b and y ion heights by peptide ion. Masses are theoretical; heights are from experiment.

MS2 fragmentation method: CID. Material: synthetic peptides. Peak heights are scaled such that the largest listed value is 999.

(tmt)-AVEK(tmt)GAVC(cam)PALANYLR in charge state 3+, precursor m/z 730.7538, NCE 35
301.207[89] "b1"
400.276[89] "b2"
443.792[119] "b4^2"
451.266[30] "y3"
459.264[30] "y8^2"
472.302[104] "b5^2"
507.821[447] "b6^2"
529.318[179] "b3"
539.279[60] "y9^2"
557.355[611] "b7^2"
565.309[60] "y4"
588.813[30] "y10^2"
624.332[45] "y11^2"
636.346[194] "y5"
637.371[999] "b8^2"
652.843[60] "y12^2"
685.897[30] "b9^2"
721.416[328] "b10^2"
749.430[89] "y6"
777.958[194] "b11^2"
813.476[253] "b12^2"
820.468[149] "y7"
831.472[164] "y13^2"
870.498[403] "b13^2"
886.576[60] "b4"
895.993[164] "y14^2"
917.520[626] "y8"
943.598[30] "b5"
945.527[373] "y15^2"
952.029[283] "b14^2"
1008.571[313] "b15^2"
1014.635[45] "b6"
1077.551[328] "y9"
1113.703[75] "b7"
1176.619[104] "y10"
1247.656[30] "y11"
1273.734[45] "b8"
1304.678[119] "y12"

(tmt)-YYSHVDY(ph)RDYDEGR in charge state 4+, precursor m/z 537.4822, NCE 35
175.119[30] "y1"
232.140[140] "y2"
361.183[290] "y3"
377.654[100] "y6^2"
390.698[450] "b4^2"
393.234[50] "b1"
423.491[20] "y9^3"
440.232[110] "b5^2"
455.704[20] "y7^2"
456.514[30] "y10^3"
465.210[30] "b8^3"
476.210[70] "y4"
497.745[549] "b6^2"
502.200[260] "y11^3"
503.552[290] "b9^3"
531.211[20] "y12^3"
556.297[120] "b2"
557.906[50] "b10^3"
577.219[999] "y8^2"
585.565[40] "y13^3"
596.249[470] "b11^3"
619.260[20] "b7^2"
634.733[629] "y9^2"
639.273[390] "y5"
643.329[370] "b3"
658.270[60] "b13^3"
684.267[639] "y10^2"
697.311[20] "b8^2"
752.796[40] "y11^2"
754.300[30] "y6"
780.388[70] "b4"
796.312[10] "y12^2"
893.869[10] "b11^2"
910.401[20] "y7"

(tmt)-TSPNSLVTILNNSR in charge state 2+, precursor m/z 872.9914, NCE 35
331.218[180] "b1"
376.194[70] "y3"
418.250[400] "b2"
490.237[130] "y4"
515.303[40] "b3"
603.321[300] "y5"
629.346[120] "b4"
664.370[10] "y12^2"
716.378[350] "b5"
817.453[500] "y7"
829.462[390] "b6"
916.521[320] "y8"
928.530[440] "b7"
1029.578[440] "b8"
1116.637[160] "y10"
1142.662[250] "b9"
1230.680[80] "y11"
1255.746[220] "b10"
1327.733[999] "y12"
1369.789[80] "b11"
1414.765[579] "y13"
1483.832[50] "b12"
1570.864[100] "b13"

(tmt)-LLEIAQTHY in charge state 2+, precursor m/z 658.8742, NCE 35
319.140[420] "y2"
343.254[110] "b1"
420.188[190] "y3"
456.338[90] "b2"
548.246[40] "y4"
568.337[989] "b8^2"
585.381[390] "b3"
619.283[140] "y5"
698.465[460] "b4"
732.367[120] "y6"
769.502[470] "b5"
861.410[40] "y7"
897.561[789] "b6"
974.494[80] "y8"
998.608[999] "b7"

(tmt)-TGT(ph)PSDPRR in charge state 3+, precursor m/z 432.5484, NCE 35
175.119[70] "y1"
214.640[799] "y3^2"
272.154[40] "y4^2"
364.196[999] "y6^2"
388.239[20] "b2"
561.263[10] "b8^2"
569.253[50] "b3"
868.365[130] "b6"

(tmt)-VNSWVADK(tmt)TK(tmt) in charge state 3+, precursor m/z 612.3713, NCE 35
329.239[60] "b1"
376.276[70] "y1"
417.794[999] "y3^2"
443.282[50] "b2"
475.308[70] "y4^2"
477.323[70] "y2"
510.826[110] "y5^2"
530.314[50] "b3"
560.361[90] "y6^2"
653.400[50] "y7^2"
679.895[70] "b8^2"
696.916[160] "y8^2"
716.393[80] "b4"
730.419[60] "b9^2"
753.938[300] "y9^2"
815.461[60] "b5"
834.581[50] "y3"
886.498[30] "b6"
949.608[20] "y4"
1001.525[280] "b7"
1020.645[40] "y5"
1119.714[20] "y6"

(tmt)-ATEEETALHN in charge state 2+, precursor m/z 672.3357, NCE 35
270.120[200] "y2"
301.207[10] "b1"
383.204[50] "y3"
454.241[20] "y4"
471.712[130] "y8^2"
531.298[70] "b3"
555.289[60] "y5"
606.309[839] "b9^2"
660.340[50] "b4"
684.331[10] "y6"
789.383[140] "b5"
813.374[20] "y7"
890.430[90] "b6"
961.468[420] "b7"
1043.464[20] "y9"
1074.552[999] "b8"

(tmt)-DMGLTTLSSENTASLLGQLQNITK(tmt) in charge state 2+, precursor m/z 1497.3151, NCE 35
476.238[50] "b2"
477.323[160] "y2"
533.259[110] "b3"
590.407[110] "y3"
646.343[230] "b4"
704.450[230] "y4"
747.391[160] "b5"
808.483[10] "y13^2"
832.509[230] "y5"
848.439[220] "b6"
865.504[10] "y14^2"
945.593[320] "y6"
961.523[340] "b7"
973.541[20] "y16^2"
1048.555[280] "b8"
1073.652[130] "y7"
1124.123[10] "y19^2"
1130.673[999] "y8"
1135.587[80] "b9"
1174.647[20] "y20^2"
1231.189[20] "y21^2"
1243.757[589] "y9"
1259.700[20] "y22^2"
1264.629[340] "b10"
1325.220[20] "y23^2"
1356.841[300] "y10"
1378.672[340] "b11"
1443.873[599] "y11"
1479.720[180] "b12"
1514.910[220] "y12"
1550.757[250] "b13"
1615.958[180] "y13"
1637.789[270] "b14"
1730.001[290] "y14"
1750.873[200] "b15"
1859.044[130] "y15"
1863.957[430] "b16"
1920.979[90] "b17"
1946.076[220] "y16"

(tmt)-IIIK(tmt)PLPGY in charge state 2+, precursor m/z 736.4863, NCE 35
336.155[140] "y3"
343.254[130] "b1"
449.239[30] "y4"
456.338[120] "b2"
463.844[280] "b4^2"
512.370[50] "b5^2"
546.292[50] "y5"
569.422[999] "b3"
617.439[30] "b7^2"
645.949[140] "b8^2"
903.550[110] "y6"
926.680[190] "b4"
1016.634[90] "y7"
1129.718[140] "y8"
1136.817[100] "b6"

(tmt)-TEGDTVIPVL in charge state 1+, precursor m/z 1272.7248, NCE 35
460.260[20] "b2"
632.309[150] "b4"
733.357[90] "b5"
832.425[370] "b6"
945.509[999] "b7"
1042.562[20] "b8"
1141.630[150] "b9"

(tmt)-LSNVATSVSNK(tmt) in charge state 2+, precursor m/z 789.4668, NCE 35
343.254[545] "b1"
376.276[439] "y1"
430.286[136] "b2"
490.319[166] "y2"
544.329[454] "b3"
577.351[636] "y3"
618.343[15] "y10^2"
643.398[575] "b4"
676.419[242] "y4"
714.435[424] "b5"
763.451[394] "y5"
815.482[288] "b6"
864.499[469] "y6"
902.514[227] "b7"
935.536[802] "y7"
1001.583[182] "b8"
1034.604[227] "y8"
1088.615[121] "b9"
1148.647[166] "y9"
1202.658[333] "b10"
1235.679[999] "y10"

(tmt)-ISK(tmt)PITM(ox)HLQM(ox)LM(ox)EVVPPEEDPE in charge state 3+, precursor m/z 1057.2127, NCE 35
812.331[350] "y7"
911.399[20] "y8"
1016.064[20] "b13^2"
1036.455[30] "y17^2"
1080.585[20] "b14^2"
1130.119[50] "b15^2"
1179.654[999] "b16^2"
1341.228[10] "b19^2"
1405.749[20] "b20^2"
1463.262[50] "b21^2"